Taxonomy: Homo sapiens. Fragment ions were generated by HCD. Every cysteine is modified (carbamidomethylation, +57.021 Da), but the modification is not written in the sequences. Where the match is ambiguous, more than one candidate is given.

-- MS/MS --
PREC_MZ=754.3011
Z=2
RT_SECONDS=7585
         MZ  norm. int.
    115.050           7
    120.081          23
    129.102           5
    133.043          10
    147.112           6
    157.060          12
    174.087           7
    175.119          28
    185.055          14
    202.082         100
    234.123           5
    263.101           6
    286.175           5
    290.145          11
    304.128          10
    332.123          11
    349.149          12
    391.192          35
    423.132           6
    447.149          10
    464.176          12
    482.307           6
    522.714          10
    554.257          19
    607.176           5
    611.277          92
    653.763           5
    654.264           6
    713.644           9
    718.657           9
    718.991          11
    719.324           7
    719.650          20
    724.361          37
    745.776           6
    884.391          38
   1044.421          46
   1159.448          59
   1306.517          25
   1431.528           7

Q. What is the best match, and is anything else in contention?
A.
- SNFDCCLGYTDR, high, 99%

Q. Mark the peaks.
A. 202.082 b2, 611.277 y5, 1159.448 y9, 1044.421 y8, 884.391 y7, 724.361 y6, 391.192 y3, 175.119 y1, 1306.517 y10, 120.081 F immonium, 554.257 y4, 185.055 b2-NH3, 464.176 b4, 349.149 b3, 290.145 y2, 332.123 b3-NH3, 447.149 b4-NH3, 522.714 y8^2, 133.043 C(cam) immonium, 174.087 a2, 423.132 int(FDC), 654.264 y10^2 isotope, 263.101 int(FD), 653.763 y10^2, 607.176 b5-NH3